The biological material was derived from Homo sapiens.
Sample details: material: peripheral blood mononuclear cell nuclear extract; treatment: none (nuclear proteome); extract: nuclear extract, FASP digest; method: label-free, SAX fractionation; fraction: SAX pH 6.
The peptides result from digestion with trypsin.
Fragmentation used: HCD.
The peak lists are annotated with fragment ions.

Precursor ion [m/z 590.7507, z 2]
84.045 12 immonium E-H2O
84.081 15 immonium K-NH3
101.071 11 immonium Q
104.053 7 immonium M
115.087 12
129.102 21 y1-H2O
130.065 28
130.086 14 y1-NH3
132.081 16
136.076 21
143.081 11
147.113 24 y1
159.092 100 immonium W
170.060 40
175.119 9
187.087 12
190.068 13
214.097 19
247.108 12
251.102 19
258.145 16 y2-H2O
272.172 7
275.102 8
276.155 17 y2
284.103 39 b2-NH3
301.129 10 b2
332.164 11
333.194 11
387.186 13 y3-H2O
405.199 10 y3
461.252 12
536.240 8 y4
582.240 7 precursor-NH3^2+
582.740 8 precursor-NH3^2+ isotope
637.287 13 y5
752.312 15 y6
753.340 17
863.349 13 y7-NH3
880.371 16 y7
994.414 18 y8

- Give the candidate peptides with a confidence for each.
  WNQDTMEQ(deam)K [99%]